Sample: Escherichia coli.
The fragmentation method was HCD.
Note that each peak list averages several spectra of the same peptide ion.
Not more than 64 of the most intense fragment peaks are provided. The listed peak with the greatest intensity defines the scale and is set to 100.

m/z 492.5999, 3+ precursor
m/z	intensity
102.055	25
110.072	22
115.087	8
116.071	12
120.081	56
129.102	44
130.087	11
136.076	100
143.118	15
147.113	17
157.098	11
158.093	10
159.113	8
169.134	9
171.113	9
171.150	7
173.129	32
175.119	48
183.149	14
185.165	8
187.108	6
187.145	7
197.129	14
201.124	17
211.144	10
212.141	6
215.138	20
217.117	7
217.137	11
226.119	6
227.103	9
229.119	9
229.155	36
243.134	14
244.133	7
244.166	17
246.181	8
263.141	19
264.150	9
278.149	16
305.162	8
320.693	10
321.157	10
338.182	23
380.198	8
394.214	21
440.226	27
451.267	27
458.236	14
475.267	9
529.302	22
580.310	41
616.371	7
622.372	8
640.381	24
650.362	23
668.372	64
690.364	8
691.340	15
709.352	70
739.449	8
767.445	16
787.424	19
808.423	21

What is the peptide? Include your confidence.
* ETRAPLVEELYR (confident, 99%)

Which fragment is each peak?
175.12 -> y_1 +R | 338.18 -> y_2 +Y | 451.27 -> y_3 +L | 580.31 -> y_4 +E | 709.35 -> y_5 +E | 808.42 -> y_6 +V | 458.24 -> b_4 | 278.15 -> b_5++ +P | 668.37 -> b_6 +L | 767.45 -> b_7 +V | 158.09 -> y_1-NH3 | 321.16 -> y_2-NH3 | 691.34 -> y_5-H2O | 440.23 -> b_4-H2O | 650.36 -> b_6-H2O | 102.06 -> a_1 | 640.38 -> a_6 | 739.45 -> a_7 | 183.15 -> int. PL-CO | 201.12 -> int. VE-CO | 211.14 -> int. PL | 215.14 -> int. EL-CO | 229.12 -> int. VE | 243.13 -> int. EL | 136.08 -> imm Y

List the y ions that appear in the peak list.
y1, y2, y3, y4, y5 and y6.

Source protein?
DNA topoisomerase 1 (topA, P06612), residues 791 to 802.